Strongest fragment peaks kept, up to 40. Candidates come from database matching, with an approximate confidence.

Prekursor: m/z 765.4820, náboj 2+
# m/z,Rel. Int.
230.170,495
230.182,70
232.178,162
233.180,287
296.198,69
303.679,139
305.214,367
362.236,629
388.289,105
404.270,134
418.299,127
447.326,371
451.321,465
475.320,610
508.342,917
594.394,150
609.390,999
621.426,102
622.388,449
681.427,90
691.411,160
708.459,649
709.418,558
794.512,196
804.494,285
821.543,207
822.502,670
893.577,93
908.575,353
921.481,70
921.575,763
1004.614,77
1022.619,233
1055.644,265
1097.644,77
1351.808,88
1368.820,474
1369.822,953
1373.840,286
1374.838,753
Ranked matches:
  [+304.2071]-GIFSLVTGK[+304.2071] | 0.99
PTMs: a TMTpro tag on the N-terminus and a TMTpro tag on K9 | Calculated mass: 1528.9474 Da | Precursor mass error: +1.3 ppm | Bond coverage: 8 of 8 | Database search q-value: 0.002 | Protein match: Glutamine-dependent NAD(+) synthetase (NADSYN1, Q6IA69) | Position in protein: 456-464 | Termini: one end was not made by the enzyme
Peak assignments:
  305.214 tag ion
  362.236 b1+
  447.326 a2+
  451.321 y1+
  475.320 b2+
  508.342 y2+
  594.394 a3+
  609.390 y3+
  622.388 b3+
  681.427 a4+
  691.411 b4-H2O+
  708.459 y4+
  709.418 b4+
  794.512 a5+
  804.494 b5-H2O+
  821.543 y5+
  822.502 b5+
  893.577 a6+
  908.575 y6+
  921.575 b6+
  1004.614 b7-H2O+
  1022.619 b7+
  1055.644 y7+

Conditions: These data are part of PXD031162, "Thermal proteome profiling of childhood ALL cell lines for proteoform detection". The biological material was derived from Homo sapiens. Sample details: material: cells; health: childhood B cell precursor acute lymphoblastic leukemia; extract: soluble protein after heat treatment; fraction: 56. The enzyme used for digestion was trypsin. Acquisition details: instrument Q Exactive HF, fragmentation HCD.